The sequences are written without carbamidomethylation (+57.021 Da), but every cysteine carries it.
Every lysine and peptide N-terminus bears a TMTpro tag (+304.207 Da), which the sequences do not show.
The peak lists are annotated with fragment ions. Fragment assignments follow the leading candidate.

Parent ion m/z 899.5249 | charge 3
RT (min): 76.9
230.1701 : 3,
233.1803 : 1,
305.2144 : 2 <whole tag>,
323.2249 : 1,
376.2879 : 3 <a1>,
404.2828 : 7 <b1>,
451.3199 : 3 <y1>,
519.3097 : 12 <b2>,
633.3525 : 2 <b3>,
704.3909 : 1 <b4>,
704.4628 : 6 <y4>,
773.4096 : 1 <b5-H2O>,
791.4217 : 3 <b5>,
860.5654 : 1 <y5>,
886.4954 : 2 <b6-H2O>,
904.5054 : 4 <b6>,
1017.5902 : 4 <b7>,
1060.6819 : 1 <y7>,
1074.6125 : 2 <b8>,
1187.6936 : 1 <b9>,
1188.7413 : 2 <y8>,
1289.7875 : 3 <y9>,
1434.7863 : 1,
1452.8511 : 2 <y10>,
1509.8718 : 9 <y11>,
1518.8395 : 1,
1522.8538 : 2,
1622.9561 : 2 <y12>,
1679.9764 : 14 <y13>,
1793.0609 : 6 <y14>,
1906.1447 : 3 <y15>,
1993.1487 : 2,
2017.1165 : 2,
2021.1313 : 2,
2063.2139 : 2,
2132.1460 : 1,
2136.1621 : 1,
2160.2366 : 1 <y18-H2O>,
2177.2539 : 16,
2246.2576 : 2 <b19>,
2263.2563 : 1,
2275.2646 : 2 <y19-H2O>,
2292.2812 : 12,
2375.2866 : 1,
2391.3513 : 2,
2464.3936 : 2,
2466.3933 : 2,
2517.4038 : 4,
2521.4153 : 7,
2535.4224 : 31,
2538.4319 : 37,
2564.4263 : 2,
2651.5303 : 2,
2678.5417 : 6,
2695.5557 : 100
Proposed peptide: VN[+0.9840]NASLIGLGYTQSLRPGVK
Est. probability: 0.98
Monoisotopic mass: 2695.5518 Da | Bonds covered: 16 of 19 | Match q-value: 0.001 | Source protein: Non-selective voltage-gated ion channel VDAC3 (Vdac3, Q9R1Z0) | Species: Rattus norvegicus | Precursor neutral mass: 2695.553 Da | Order taken from the database: S14-L15, P17-V19

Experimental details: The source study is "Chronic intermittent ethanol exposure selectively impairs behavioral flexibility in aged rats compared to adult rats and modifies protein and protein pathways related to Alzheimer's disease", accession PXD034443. Organism: Rattus norvegicus. Experimental condition: material: hippocampus; time: aged (70 weeks old at start); tmt mix: ethanol gavage and water gavage rats; fraction: 15. For digestion, trypsin was used. The instrument was Q Exactive HF.